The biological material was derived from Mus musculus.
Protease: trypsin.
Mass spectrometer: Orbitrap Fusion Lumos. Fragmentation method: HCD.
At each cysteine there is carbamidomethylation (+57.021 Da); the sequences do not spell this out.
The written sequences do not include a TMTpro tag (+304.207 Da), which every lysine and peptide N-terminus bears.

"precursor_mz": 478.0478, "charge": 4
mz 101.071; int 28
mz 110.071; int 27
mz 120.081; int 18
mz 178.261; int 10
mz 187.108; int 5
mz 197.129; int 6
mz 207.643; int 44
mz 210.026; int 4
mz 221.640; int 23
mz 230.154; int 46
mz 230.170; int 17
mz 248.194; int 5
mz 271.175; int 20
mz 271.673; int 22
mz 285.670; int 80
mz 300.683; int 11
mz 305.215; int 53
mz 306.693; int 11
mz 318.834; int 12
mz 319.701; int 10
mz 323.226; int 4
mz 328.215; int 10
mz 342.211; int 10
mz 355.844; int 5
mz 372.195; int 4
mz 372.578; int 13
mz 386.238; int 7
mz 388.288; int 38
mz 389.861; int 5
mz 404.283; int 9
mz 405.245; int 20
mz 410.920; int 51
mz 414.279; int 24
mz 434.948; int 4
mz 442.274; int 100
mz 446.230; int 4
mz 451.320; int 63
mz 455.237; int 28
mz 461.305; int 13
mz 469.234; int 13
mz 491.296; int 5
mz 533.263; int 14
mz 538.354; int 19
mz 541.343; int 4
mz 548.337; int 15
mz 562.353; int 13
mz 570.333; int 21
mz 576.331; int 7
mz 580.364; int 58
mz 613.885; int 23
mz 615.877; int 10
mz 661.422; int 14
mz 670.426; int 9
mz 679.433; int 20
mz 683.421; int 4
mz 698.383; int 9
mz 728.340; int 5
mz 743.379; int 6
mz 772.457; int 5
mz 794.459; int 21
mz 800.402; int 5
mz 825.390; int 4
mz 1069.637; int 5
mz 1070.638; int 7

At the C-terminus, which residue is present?
Lysine, i.e. K.

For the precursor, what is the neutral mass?
By the relation M = (m/z − 1.00728) × 4, M is 1908.162 Da.

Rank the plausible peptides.
HQLKDVEK - near certain

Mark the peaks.
442.274: b1 | 285.670: b2++ | 451.320: y1 | 580.364: y2 | 305.215: intact tag | 410.920: b5+++ | 101.071: imm Q | 110.071: imm H | 414.279: a1 | 613.885: y5++ | 221.640: b1++ | 570.333: b2 | 794.459: y4 | 679.433: y3 | 548.337: internal KD | 661.422: y3-H2O | 372.578: b4+++ | 562.353: y2-H2O | 615.877: b5++ | 342.211: b3++ | 670.426: y6++ | 683.421: b3

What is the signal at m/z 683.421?
m/z 683.421 corresponds to b3, i.e. the first 3 residues (HQL), charge 1+.